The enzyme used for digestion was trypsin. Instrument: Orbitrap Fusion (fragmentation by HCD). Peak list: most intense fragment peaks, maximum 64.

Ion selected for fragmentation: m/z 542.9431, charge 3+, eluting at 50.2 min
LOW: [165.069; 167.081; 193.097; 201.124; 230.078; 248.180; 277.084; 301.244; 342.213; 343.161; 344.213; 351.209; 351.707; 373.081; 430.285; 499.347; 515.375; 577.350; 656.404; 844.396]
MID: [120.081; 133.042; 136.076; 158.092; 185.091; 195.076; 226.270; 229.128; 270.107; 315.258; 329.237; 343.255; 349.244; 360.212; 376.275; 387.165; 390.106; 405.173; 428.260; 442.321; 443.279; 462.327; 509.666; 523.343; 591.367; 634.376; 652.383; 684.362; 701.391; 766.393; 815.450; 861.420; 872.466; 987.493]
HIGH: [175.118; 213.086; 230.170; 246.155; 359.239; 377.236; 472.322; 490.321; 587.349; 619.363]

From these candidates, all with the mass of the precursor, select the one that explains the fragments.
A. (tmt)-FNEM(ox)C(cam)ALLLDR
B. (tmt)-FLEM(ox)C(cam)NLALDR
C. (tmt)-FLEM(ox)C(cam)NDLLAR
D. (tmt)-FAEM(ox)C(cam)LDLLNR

C
b and y ions matched in the spectrum: 2 for A, 8 for B, 11 for C and 2 for D.

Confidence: confident, 99%
Peak identities: imm F at 120.081, imm C(cam) at 133.042, y1-NH3 at 158.092, y1 at 175.118, y2-NH3 at 229.128, internal ND at 230.078, cleaved tag at 230.170, y2 at 246.155, internal EM(ox) at 277.084, y3-NH3 at 342.213, internal NDL at 343.161, a1 at 349.244, y3 at 359.239, b1 at 377.236, internal C(cam)ND at 390.106, a2 at 462.327, y4 at 472.322, b2 at 490.321, y5 at 587.349, a3 at 591.367, b3 at 619.363, y6-NH3 at 684.362, y6 at 701.391, b4 at 766.393, y7-NH3 at 844.396, y7 at 861.420